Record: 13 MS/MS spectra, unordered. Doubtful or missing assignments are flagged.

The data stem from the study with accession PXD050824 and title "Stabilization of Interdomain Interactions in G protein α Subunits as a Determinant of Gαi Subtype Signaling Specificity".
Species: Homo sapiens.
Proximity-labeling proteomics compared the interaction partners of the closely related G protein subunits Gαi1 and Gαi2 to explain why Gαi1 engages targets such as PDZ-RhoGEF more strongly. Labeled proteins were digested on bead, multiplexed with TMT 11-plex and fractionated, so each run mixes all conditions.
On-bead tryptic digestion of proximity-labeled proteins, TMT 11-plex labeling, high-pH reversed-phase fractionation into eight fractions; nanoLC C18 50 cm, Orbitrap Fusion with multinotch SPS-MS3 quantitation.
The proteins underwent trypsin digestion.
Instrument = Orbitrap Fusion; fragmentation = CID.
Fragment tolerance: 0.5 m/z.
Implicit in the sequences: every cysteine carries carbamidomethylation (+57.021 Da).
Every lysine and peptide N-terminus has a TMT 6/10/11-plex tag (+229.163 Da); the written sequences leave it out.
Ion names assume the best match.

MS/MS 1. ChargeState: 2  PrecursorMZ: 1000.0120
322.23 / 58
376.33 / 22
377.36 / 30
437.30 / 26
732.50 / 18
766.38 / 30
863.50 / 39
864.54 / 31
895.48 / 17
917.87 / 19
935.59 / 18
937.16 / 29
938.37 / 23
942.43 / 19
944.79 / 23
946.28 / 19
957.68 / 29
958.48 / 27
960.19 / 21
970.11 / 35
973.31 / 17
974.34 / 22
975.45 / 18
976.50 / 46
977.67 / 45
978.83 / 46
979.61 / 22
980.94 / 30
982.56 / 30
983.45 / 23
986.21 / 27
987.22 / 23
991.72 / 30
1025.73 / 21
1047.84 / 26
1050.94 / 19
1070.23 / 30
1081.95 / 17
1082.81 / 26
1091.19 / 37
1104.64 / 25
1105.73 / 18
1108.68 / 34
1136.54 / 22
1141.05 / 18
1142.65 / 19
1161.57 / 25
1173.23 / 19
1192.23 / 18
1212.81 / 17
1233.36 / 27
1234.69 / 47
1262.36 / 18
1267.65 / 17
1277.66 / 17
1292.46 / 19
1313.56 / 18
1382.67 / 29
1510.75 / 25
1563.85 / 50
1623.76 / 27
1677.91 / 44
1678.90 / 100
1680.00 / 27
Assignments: y2+ +FR = 322.23; y3+ +D = 437.30; y6+ +TLD = 766.38; y7+ +E = 895.48; y9+ +IQ = 1136.54; y10+ +M = 1267.65; b1+ +F = 377.36; b4+ +IQN = 732.50; b5+ +M = 863.50; b6+ +I = 976.50; b7+ +Q = 1104.64; b12+ = 1677.91; b7+ M+1 = 1105.73
Proposed sequence: FIQNMIQETLDDFR, 99%
Modifications: only the fixed ones; Elemental formula: C86[13C]4H140N21[15N]O27S; Bonds covered: 8 of 13; Protein's organism: Homo sapiens

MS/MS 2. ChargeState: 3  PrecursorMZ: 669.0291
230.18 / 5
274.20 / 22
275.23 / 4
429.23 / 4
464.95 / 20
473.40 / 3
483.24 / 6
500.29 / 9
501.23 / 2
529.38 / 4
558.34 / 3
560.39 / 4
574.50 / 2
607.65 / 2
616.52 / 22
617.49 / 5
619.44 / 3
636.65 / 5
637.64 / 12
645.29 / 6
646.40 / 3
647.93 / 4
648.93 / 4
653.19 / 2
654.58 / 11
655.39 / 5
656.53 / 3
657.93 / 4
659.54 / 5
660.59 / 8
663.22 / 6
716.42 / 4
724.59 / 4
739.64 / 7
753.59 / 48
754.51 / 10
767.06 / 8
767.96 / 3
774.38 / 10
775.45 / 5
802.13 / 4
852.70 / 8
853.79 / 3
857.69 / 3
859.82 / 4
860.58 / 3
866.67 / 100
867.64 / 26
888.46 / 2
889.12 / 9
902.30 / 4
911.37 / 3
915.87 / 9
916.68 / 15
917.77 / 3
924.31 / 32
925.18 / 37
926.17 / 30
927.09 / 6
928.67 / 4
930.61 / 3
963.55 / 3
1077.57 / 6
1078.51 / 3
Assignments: y2+ +VR = 274.20; y4+ +PE = 500.29; y5++ +K = 429.23; y6+ +A = 928.67; y6++ = 464.95; y7++ +E = 529.38; y9++ +SS = 616.52; y11++ +AE = 716.42; y12++ +T = 767.06; b2+ +GW = 473.40; b4+ +TA = 645.29; b5+ +E = 774.38; b8+ +SSE = 1077.57; b10++ +AK = 753.59; b11++ +P = 802.13; b12++ +E = 866.67; b13++ +V = 915.87; y4-NH3+ = 483.24; y4+ M+1 = 501.23; b5+ M+1 = 775.45; b8+ M+1 = 1078.51
Proposed sequence: GWTAESSEAKPEVR, 99%
Modifications: only the fixed ones; Elemental formula: C82[13C]8H143N21[15N]2O28; Bonds covered: 11 of 13; Protein's organism: Homo sapiens

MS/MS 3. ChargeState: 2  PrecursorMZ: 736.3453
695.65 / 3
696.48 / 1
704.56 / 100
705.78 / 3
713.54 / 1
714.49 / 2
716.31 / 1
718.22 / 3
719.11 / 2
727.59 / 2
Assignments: y8-NH3+ = 718.22
Proposed sequence: SCIM(+15.99)NSGASGSR, 60% / something unlisted, 40%

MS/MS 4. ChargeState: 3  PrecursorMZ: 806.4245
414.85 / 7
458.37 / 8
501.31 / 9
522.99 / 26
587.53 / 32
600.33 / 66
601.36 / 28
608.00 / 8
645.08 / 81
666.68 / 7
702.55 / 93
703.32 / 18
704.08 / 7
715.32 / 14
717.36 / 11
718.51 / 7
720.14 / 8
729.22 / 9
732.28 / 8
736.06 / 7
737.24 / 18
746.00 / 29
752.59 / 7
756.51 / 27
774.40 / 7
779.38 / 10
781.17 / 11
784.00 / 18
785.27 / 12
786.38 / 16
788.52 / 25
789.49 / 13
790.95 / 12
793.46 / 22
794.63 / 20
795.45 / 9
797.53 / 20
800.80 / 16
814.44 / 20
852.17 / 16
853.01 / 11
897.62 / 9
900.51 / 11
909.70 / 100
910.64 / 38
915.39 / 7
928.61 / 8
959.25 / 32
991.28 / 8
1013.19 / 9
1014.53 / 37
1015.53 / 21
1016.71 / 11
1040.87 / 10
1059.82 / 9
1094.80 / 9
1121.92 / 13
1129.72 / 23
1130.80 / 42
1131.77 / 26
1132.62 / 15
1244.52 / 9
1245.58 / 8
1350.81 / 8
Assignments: y3+ +YYR = 501.31; y4+ +V = 600.33; y5+ +D = 715.32; y6+ +V = 814.44; y8+ +SL = 1014.53; y9+ +D = 1129.72; y10+ +D = 1244.52; b4++ = 414.85; b5++ +S = 458.37; b6++ +E = 522.99; b8++ +ED = 645.08; b9++ +D = 702.55; b10++ +S = 746.00; b13++ +LVD = 909.70; b14++ +V = 959.25; b15++ +Y = 1040.87; y13-H2O++ = 786.38; b5-H2O+ = 897.62; b11-H2O++ = 793.46; b13-H2O++ = 900.51; b1+ or b7++ = 587.53; b12++ or y14++ = 852.17; y4+ M+1 = 601.36; y8+ M+1 = 1015.53; y10+ M+1 = 1245.58
Proposed sequence: KAGLSEEDDSLVDVYYR, 99%
Modifications: only the fixed ones; Elemental formula: C101[13C]8H171N23[15N]2O36; Bonds covered: 12 of 16; Protein's organism: Homo sapiens

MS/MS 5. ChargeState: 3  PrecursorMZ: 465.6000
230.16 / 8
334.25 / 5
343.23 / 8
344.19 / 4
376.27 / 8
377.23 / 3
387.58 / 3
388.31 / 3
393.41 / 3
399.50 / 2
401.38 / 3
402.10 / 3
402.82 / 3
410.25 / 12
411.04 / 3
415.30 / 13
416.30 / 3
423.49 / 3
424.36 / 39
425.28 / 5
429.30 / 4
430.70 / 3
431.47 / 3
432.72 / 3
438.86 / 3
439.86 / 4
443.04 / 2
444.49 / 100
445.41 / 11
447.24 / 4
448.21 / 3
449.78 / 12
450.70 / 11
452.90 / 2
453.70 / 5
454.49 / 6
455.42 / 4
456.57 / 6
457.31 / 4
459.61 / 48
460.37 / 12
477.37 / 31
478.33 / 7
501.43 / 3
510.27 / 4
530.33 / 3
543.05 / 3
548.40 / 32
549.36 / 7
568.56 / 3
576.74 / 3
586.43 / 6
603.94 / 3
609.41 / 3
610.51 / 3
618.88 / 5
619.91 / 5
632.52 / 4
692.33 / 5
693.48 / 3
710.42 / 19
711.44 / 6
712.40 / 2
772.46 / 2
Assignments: y1+ +K = 376.27; y2+ +T = 477.37; y3+ +A = 548.40; y4++ +H = 343.23; b3+ +TFM = 609.41; b4+ +T = 710.42; b5++ +H = 424.36; b5-H2O++ = 415.30; y3+ M+1 = 549.36; b4+ M+1 = 711.44
Proposed sequence: TFMTHATK, 99%
Modifications: only the fixed ones; Elemental formula: C57[13C]8H105N13[15N]2O16S; Bonds covered: 5 of 7; Protein's organism: Homo sapiens

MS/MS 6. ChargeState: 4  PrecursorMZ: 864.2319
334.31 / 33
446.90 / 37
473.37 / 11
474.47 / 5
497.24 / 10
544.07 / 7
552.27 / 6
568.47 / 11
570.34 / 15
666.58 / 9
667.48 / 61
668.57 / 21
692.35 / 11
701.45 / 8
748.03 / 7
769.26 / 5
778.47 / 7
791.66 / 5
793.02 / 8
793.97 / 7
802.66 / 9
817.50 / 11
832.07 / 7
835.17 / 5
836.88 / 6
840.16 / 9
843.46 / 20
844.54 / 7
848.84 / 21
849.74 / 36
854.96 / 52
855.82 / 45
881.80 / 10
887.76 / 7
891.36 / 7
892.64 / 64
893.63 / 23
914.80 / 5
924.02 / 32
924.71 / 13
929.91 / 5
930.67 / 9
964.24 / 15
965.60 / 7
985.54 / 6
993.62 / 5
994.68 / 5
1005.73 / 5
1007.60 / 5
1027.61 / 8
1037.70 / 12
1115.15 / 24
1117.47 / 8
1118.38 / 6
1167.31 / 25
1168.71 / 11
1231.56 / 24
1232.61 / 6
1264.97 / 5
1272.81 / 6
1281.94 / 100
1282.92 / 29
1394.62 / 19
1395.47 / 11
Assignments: y2+ +PK = 473.37; y3+ +P = 570.34; y4+ +P = 667.48; y4++ = 334.31; y6+ +PQ = 892.64; y6++ = 446.90; y7+ +T = 993.62; y7++ = 497.24; y16++ = 1027.61; b10++ = 793.02; b11++ +L = 849.74; b13++ +TQ = 964.24; b14++ +F = 1037.70; b16++ +CV = 1167.31; b17++ +Q = 1231.56; b18++ +T = 1281.94; b20++ +PQ = 1394.62; y5-NH3+ = 778.47; b18-H2O++ = 1272.81; y4+ M+1 = 668.57; y6+ M+1 = 893.63
Proposed sequence: VQVKDDQEAILTQFCVQTPQPPPK, 99%
Modifications: only the fixed ones; Elemental formula: C146[13C]12H256N35[15N]3O45S; Bonds covered: 11 of 23; Protein's organism: Homo sapiens

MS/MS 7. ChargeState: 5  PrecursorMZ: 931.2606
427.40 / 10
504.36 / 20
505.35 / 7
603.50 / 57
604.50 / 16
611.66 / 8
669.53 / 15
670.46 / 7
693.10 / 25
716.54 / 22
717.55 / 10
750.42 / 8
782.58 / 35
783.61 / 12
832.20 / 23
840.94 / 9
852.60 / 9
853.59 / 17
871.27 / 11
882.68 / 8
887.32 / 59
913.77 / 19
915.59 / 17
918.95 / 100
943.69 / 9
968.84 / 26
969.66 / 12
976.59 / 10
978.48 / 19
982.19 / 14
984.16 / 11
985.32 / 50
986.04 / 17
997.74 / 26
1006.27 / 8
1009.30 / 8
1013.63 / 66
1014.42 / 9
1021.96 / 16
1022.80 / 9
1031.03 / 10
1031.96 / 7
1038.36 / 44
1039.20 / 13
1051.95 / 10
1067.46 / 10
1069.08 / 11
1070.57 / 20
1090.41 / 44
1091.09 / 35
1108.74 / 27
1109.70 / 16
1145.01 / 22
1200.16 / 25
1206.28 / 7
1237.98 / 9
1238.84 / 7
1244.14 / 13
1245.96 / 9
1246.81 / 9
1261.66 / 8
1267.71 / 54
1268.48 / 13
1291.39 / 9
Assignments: y2+ +QK = 504.36; y3+ +V = 603.50; y4+ +L = 716.54; y5+ +H = 853.59; y5++ = 427.40; y9++ = 611.66; y10++ +Y = 693.10; y11++ +D = 750.42; y12++ +Y = 832.20; y13++ +Y = 913.77; y14++ +H = 982.19; y16++ +MS = 1091.09; y22+++ = 984.16; b5+ = 669.53; b6+ +L = 782.58; b9+ +PND = 1108.74; b14++ = 852.60; b17++ +ENN = 1031.03; b26+++ = 1090.41; b29+++ +YPS = 1206.28; b31+++ +IA = 1267.71; y2+ M+1 = 505.35; y3+ M+1 = 604.50; b5+ M+1 = 670.46; y4+ M+1 = 717.55; b6+ M+1 = 783.61; b9+ M+1 = 1109.70
Proposed sequence: LGGIVLPNDGQCHLENNM(+15.99)YTMSHYYDYPSIAHLVQK, 80% / LGGIVLPNDGQCHLENNMYTM(+15.99)SHYYDYPSIAHLVQK, 20%
Protein's organism: Homo sapiens

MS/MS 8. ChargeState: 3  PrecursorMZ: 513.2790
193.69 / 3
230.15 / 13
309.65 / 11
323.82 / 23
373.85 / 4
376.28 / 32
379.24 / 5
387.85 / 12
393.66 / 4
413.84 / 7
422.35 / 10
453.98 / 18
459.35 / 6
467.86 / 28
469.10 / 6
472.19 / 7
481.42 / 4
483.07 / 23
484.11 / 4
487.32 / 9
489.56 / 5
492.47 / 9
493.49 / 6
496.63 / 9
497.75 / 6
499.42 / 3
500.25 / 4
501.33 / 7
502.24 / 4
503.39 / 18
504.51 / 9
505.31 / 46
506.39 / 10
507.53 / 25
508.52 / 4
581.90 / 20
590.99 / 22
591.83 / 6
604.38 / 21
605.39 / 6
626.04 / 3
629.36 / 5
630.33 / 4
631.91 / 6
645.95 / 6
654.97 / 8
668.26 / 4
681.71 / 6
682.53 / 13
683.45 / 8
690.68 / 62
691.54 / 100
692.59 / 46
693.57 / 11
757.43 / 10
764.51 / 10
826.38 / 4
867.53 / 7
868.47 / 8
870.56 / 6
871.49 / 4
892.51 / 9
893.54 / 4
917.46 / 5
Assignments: y1+ +K = 376.28; y2+ +E = 505.31; y3+ +V = 604.38; y4+ +C = 764.51; y5+ +Q = 892.51; b1++ +R = 193.69; b3++ +ME = 323.82; b4++ +Q = 387.85; b5++ +C = 467.86; b7++ +VE = 581.90; y2-H2O+ = 487.32; b2-NH3+ = 500.25; b3-NH3+ = 629.36; b4-NH3+ = 757.43; b5-NH3+ = 917.46; prec-H2O+++ = 507.53; y2+ M+1 = 506.39; y3+ M+1 = 605.39; y5+ M+1 = 893.54
Proposed sequence: RMEQCVEK, 99%
Modifications: only the fixed ones; Elemental formula: C58[13C]8H114N16[15N]2O19S2; Bonds covered: 6 of 7; Protein's organism: Homo sapiens

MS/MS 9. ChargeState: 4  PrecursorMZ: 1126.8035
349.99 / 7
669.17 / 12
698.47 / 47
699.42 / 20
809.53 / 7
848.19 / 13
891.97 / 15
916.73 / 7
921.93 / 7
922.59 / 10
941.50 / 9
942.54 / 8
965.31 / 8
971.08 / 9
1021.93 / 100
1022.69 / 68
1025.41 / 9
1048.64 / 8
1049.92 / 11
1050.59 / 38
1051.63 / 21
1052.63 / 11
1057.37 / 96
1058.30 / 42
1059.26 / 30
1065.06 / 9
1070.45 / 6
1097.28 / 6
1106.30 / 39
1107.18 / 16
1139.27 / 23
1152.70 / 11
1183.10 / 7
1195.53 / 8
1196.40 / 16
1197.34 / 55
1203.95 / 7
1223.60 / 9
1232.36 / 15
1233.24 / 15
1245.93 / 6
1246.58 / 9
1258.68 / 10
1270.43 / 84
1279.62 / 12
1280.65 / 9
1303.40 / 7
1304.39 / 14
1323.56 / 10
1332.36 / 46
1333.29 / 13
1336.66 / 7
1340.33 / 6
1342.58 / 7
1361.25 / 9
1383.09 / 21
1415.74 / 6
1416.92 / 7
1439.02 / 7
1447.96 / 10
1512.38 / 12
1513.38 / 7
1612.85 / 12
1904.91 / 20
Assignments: y4+ = 698.47; y4++ = 349.99; y12++ = 848.19; y13++ +S = 891.97; y15++ +PY = 1021.93; y18++ +LYA = 1195.53; y19++ +T = 1245.93; y20++ +D = 1303.40; b7+ = 1050.59; b9+ +TQ = 1279.62; b10+ +G = 1336.66; b12+ +FE = 1612.85; b19++ = 1196.40; b20++ +A = 1232.36; y5-NH3+ = 809.53; y6-H2O+ = 922.59; b18-H2O++ = 1106.30; y31-NH3++ or y31-H2O++ = 1904.91; y4+ M+1 = 699.42; b7+ M+1 = 1051.63
Proposed sequence: AYSQEEITQGFEETGDTLYAPYSTHFQLQNQPPQK, 90%
Modifications: only the fixed ones; Elemental formula: C196[13C]8H301N47[15N]2O66; Bonds covered: 12 of 34; Protein's organism: Homo sapiens

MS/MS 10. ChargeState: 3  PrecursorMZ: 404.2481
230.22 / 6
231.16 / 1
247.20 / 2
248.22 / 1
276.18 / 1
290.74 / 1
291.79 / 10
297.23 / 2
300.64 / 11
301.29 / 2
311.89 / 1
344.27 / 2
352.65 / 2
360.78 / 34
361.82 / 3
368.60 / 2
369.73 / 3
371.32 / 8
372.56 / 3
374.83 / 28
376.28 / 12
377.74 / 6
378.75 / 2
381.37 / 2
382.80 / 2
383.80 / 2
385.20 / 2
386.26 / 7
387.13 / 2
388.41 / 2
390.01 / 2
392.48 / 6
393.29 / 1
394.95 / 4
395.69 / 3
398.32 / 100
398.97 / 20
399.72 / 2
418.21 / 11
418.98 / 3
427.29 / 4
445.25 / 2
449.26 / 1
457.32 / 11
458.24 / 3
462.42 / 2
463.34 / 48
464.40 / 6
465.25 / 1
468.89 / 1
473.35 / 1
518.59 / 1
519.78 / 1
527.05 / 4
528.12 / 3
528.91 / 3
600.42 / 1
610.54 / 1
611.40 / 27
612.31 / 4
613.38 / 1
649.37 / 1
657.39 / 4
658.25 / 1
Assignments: y1+ +K = 376.28; y2+ +S = 463.34; y3++ +H = 300.64; y4+ +G = 657.39; y5++ +P = 377.74; b2+ +NL = 457.32; b4+ +PG = 611.40; b5++ +H = 374.83; b6++ +S = 418.21; prec-H2O+++ = 398.32; b2+ M+1 = 458.24; y2+ M+1 = 464.40; b4+ M+1 = 612.31; y4+ M+1 = 658.25
Proposed sequence: NLPGHSK, 99%
Modifications: only the fixed ones; Elemental formula: C48[13C]8H93N13[15N]2O14; Bonds covered: 5 of 6; Protein's organism: Homo sapiens

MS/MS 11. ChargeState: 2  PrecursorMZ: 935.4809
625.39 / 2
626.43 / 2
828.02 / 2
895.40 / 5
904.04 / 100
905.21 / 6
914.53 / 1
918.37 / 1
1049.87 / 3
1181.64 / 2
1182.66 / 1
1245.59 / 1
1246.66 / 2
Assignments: y5+ = 625.39; b8+ = 1245.59
Proposed sequence: M(+15.99)VLTNYMFPQQPR, 40% / MVLTNYM(+15.99)FPQQPR, 20% / something unlisted, 40%

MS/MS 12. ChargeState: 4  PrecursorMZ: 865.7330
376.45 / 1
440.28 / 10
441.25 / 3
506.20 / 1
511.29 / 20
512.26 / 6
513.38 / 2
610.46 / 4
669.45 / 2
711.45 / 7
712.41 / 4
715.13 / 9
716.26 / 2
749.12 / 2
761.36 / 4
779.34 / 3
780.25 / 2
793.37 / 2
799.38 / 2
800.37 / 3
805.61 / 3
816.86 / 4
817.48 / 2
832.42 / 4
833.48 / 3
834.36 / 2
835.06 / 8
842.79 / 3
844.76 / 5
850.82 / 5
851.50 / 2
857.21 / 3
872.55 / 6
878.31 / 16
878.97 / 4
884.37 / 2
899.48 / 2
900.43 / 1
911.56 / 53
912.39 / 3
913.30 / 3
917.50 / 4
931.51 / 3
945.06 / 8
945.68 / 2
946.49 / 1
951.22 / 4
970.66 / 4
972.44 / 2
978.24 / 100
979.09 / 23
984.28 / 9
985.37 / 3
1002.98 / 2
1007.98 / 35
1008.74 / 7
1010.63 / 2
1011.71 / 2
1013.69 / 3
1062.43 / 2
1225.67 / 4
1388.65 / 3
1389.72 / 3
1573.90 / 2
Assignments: y4+ = 440.28; y5+ +A = 511.29; y6+ +V = 610.46; y7+ +T = 711.45; y9+ +TV = 911.56; b10++ = 715.13; b14++ = 878.31; b5-H2O+ = 899.48; y4+ M+1 = 441.25; y5+ M+1 = 512.26; y7+ M+1 = 712.41; b5-H2O+ M+1 = 900.43; y9+ M+1 = 912.39
Proposed sequence: GSEGKPSLTLPASAPGPEEALTTVTVAPAPR, 90%
Modifications: only the fixed ones; Elemental formula: C147[13C]8H257N37[15N]2O49; Bonds covered: 7 of 30; Protein's organism: Homo sapiens

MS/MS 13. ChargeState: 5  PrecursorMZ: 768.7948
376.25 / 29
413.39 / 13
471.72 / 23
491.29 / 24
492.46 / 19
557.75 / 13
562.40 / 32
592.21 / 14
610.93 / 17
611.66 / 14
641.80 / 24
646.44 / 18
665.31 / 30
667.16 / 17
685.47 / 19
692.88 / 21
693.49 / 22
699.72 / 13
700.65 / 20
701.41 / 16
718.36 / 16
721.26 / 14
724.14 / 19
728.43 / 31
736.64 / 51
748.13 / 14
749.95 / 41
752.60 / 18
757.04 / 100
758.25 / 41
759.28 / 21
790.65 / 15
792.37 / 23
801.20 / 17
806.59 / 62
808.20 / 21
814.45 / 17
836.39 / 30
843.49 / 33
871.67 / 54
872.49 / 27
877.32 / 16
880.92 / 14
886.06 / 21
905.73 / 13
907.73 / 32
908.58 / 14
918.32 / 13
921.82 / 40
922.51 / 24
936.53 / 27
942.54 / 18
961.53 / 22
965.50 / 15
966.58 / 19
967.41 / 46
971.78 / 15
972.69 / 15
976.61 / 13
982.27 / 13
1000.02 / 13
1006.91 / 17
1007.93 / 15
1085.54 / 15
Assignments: y1+ +K = 376.25; y13++ = 728.43; y14++ +G = 757.04; y17++ +GTA = 871.67; b7+ = 843.49; b8+ +V = 942.54; y4-H2O+ = 665.31; y20++ or y30+++ = 1000.02
Proposed sequence: GAQAGTQVEEAEAEAVAVASGTAGGDDGGASGRPLPK, 90%
Modifications: only the fixed ones; Elemental formula: C154[13C]8H265N45[15N]2O60; Bonds covered: 6 of 36; Protein's organism: Homo sapiens